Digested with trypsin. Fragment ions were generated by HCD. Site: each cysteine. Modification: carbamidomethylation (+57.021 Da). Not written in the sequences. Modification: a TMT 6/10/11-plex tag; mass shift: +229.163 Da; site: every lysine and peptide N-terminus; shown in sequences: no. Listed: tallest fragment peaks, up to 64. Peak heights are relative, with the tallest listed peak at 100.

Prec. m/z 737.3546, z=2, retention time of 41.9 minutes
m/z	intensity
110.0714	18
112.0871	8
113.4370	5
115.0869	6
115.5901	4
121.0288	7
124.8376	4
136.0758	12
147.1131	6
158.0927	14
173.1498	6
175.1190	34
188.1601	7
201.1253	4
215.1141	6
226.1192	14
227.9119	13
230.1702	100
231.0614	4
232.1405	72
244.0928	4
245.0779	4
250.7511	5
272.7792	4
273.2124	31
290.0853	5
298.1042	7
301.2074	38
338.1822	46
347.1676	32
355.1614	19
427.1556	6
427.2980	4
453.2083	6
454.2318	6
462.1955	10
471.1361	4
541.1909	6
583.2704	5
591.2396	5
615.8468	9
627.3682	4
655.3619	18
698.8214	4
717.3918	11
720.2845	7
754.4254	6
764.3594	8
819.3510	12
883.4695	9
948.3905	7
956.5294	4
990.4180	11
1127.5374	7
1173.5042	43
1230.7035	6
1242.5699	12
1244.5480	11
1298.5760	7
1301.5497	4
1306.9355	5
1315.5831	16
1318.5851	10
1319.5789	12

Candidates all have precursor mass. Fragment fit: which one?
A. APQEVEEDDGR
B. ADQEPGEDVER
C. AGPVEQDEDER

Answer: A

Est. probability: 99%
Identified fragments: whole tag = 230.1702, y2+ = 232.1405, y10+ = 1173.5042, b1+ = 301.2074, y1+ = 175.1190, y3+ = 347.1676, a1+ = 273.2124, int PQE = 355.1614, b4+ = 655.3619, y1-NH3+ = 158.0927, int PQ = 226.1192, b9+ = 1242.5699, y7+ = 819.3510, y4+ = 462.1955, b6+ = 883.4695, immonium R-NH3 = 112.0871, y8+ = 948.3905, b8+ = 1127.5374, y6+ = 720.2845, int PQEV = 454.2318, b5+ = 754.4254, y2-NH3+ = 215.1141, int PQEVE = 583.2704, y5+ = 591.2396, int DD = 231.0614, a4+ = 627.3682, int ED = 245.0779